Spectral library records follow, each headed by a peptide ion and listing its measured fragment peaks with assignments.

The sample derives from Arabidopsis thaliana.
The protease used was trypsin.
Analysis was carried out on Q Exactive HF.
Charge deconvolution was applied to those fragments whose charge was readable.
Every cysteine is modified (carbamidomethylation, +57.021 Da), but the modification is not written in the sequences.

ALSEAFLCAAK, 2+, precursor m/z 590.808
[84.045, 10] imm(E-H2O),
[84.081, 10] imm(K-NH3),
[86.097, 87] imm(L/I),
[101.071, 10],
[102.055, 6] imm(E),
[110.072, 7],
[117.066, 9],
[120.081, 22] imm(F),
[129.102, 23] y(1)-H2O,
[130.086, 9] y(1)-NH3,
[136.076, 18],
[145.061, 34],
[147.113, 14] y(1),
[157.134, 100] a(2),
[159.091, 24],
[162.087, 44],
[173.128, 17],
[185.128, 50] b(2),
[189.087, 15] internal SE-CO,
[201.123, 12] y(2)-NH3,
[217.082, 22] internal SE,
[218.150, 7] y(2),
[254.149, 6] b(3)-H2O,
[272.160, 10] b(3),
[288.119, 14] internal SEA,
[289.187, 9] y(3),
[449.218, 22] y(4),
[562.301, 20] y(5),
[581.267, 8],
[676.416, 11],
[709.370, 31] y(6),
[780.408, 45] y(7),
[793.265, 7],
[852.429, 9],
[888.335, 8],
[906.346, 8],
[909.451, 16] y(8),
[962.473, 7],
[978.475, 6] y(9)-H2O,
[996.482, 76] y(9)
Confidence in the match: 99%